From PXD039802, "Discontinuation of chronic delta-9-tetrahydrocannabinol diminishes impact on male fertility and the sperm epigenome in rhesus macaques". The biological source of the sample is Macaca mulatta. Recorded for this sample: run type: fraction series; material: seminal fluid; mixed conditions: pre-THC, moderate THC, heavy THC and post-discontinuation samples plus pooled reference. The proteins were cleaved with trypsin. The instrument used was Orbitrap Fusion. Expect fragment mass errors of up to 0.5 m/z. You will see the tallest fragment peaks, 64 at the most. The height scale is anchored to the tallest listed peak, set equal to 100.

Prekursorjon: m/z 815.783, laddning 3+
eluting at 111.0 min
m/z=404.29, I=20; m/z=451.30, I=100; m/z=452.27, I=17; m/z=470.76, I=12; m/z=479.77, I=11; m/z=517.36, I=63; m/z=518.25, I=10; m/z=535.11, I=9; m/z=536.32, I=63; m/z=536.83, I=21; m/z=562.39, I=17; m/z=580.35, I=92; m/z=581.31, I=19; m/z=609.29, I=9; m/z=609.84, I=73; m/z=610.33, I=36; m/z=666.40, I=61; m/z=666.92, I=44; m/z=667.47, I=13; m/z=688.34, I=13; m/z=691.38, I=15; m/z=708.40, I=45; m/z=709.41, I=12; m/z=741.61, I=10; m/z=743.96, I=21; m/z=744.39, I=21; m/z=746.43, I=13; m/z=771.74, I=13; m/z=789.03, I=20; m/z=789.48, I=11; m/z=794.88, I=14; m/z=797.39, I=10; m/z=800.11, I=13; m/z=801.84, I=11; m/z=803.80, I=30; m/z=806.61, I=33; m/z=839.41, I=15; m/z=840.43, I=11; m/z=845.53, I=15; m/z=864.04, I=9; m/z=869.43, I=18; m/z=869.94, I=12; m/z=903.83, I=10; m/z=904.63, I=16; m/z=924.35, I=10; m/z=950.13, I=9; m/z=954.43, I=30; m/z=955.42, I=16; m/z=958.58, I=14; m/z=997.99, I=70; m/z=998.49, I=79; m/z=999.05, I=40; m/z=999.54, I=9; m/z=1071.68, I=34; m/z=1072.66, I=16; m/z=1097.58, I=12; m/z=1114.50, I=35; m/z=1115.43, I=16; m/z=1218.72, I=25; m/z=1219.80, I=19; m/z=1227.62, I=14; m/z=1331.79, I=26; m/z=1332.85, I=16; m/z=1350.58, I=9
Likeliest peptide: (+304.21)-VLPGSSILFLC(+57.02)DMQEK(+304.21), high, 99%
Monoisotopic mass: 2444.3304 Da
Explained intensity: 66%
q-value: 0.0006
Ion assignments: 404.29 = b1; 451.30 = y1; 452.27 = y1 M+1; 517.36 = b2; 518.25 = b2 M+1; 536.32 = b8(2+); 580.35 = y2; 581.31 = y2 M+1; 609.84 = b9(2+); 666.40 = b10(2+); 691.38 = y3-17; 708.40 = y3; 709.41 = y3 M+1; 744.39 = y9(2+); 746.43 = b11(2+); 794.88 = b12-18(2+); 803.80 = b12(2+); 839.41 = y4; 845.53 = b6; 869.43 = b13(2+); 954.43 = y5; 955.42 = y5 M+1; 958.58 = b7; 998.49 = b15(2+); 1071.68 = b8; 1072.66 = b8 M+1; 1114.50 = y6; 1115.43 = y6 M+1; 1218.72 = b9; 1219.80 = b9 M+1; 1227.62 = y7; 1331.79 = b10; 1332.85 = b10 M+1